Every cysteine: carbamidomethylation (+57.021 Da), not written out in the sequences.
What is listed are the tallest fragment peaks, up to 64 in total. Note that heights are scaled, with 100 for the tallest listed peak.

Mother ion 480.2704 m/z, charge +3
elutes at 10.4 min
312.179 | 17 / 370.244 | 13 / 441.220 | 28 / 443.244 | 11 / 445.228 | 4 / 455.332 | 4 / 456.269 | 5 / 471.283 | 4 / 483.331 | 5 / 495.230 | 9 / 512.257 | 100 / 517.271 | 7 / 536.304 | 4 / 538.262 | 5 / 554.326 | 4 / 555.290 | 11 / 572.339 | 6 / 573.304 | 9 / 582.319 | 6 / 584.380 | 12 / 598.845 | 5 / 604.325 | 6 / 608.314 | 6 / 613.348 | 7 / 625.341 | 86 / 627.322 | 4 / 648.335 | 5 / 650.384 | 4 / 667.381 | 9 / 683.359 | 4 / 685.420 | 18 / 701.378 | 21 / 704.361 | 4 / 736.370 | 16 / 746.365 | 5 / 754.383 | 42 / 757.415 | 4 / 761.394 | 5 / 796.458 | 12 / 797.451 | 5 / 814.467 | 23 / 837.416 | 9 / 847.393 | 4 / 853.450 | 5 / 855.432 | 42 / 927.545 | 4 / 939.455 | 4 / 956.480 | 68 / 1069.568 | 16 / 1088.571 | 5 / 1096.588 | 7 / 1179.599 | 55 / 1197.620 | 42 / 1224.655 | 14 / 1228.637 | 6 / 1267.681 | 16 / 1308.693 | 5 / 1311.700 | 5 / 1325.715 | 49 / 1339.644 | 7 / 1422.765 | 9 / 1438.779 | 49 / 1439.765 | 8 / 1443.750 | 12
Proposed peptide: LKQITTELAEHR
Chance of being right: 99%
Modified residues: none | Molecular formula: C62H107N19O20 | Bonds covered: 10 of 11 | Source protein: PH and SEC7 domain-containing protein 3 (Psd3, Q2PFD7) | Position in protein: 929-940 | Order taken from the database: H11-R12
Annotation: 312.179 [y2+]; 370.244 [b3+]; 441.220 [y3+]; 445.228 [int(ITTE)]; 455.332 [a4+]; 483.331 [b4+]; 495.230 [y4-NH3+]; 512.257 [y4+]; 584.380 [b5+]; 608.314 [y5-NH3+]; 625.341 [y5+]; 685.420 [b6+]; 736.370 [y6-H2O+]; 754.383 [y6+]; 796.458 [b7-H2O+]; 814.467 [b7+]; 837.416 [y7-H2O+]; 855.432 [y7+]; 927.545 [b8+]; 939.455 [y8-NH3+]; 956.480 [y8+]; 1069.568 [y9+]; 1197.620 [y10+]; 1308.693 [y11-NH3+]; 1325.715 [y11+]

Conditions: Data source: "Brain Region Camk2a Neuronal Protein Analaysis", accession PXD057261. Source organism: Mus musculus. The sample: extract: BONCAT-labelled protein enrichment (DBCO beads). The proteins were cleaved with trypsin. Tandem mass spectra were obtained on timsTOF Pro.